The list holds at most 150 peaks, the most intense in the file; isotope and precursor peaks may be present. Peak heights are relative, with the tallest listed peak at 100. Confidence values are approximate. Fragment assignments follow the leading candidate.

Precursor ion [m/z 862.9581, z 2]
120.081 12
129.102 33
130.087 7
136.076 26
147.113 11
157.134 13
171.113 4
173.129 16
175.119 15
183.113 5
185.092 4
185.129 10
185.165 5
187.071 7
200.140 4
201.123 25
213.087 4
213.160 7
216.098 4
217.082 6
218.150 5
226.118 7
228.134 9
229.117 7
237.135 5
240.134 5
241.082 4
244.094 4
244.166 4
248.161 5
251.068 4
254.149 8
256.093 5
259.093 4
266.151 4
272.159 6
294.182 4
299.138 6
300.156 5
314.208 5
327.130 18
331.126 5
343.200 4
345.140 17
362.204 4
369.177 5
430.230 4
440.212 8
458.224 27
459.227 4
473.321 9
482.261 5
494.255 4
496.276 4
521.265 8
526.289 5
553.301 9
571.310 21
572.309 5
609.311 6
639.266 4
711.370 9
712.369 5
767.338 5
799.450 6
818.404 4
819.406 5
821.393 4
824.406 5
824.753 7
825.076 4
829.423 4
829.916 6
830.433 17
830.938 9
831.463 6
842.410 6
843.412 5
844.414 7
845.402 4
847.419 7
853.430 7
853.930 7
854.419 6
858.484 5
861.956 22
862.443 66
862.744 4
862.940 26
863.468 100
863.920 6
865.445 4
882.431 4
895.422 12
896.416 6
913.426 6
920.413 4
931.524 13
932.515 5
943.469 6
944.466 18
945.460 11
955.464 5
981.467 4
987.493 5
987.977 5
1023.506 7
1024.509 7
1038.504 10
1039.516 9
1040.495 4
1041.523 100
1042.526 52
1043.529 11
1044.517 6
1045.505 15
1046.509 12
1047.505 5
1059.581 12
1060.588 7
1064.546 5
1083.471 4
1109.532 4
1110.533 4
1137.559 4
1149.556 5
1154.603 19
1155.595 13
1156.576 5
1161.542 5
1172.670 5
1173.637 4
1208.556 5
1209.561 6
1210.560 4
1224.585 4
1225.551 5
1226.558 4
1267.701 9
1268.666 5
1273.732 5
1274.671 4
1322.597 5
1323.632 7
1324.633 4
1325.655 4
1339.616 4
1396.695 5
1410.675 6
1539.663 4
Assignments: y1 at 147.11, y7 at 847.42, y8 at 944.47, y9 at 1041.52, y9^2 at 521.27, y10 at 1154.60, y11 at 1267.70, b2 at 187.07, b4 at 345.14, b5 at 458.22, b6 at 571.31, y1-H2O at 129.10, y1-NH3 at 130.09, y9-H2O at 1023.51, b3-H2O at 256.09, b4-H2O at 327.13, b5-H2O at 440.21, b6-H2O at 553.30, a5 at 430.23, int(ASAI) at 343.20, int(PPGEEE) at 639.27, b5 isotope at 459.23, b6 isotope at 572.31, y9-H2O isotope at 1024.51, y9 isotope at 1042.53, y9 2nd isotope at 1043.53
Shortlist:
  DASAILLPPGEEEQKK (0.99)
Modifications: none
Chemical formula: C75H125N19O27
Theoretical neutral mass: 1723.8992 Da
Intensity explained: 30%
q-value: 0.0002
Residues whose order the peaks leave open: D1-A2, S3-A4, G10-K15
Another precursor seems to contribute: ALSENYTTMSQTTFK/2 at m/z 861.40, with b2 at 185.13, b3 at 272.16, y2 at 294.18, y4 at 496.28, y6 at 711.37, y7 at 842.41

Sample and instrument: Source organism: Pocillopora acuta. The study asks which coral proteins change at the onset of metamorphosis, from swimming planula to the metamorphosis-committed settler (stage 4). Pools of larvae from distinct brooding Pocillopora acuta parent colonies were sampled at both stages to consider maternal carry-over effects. Conditions of this sample: material: whole larvae (pool of 10); time: planula larva. Digested with trypsin. The measurements used Q Exactive HF as the mass spectrometer and HCD for fragmentation.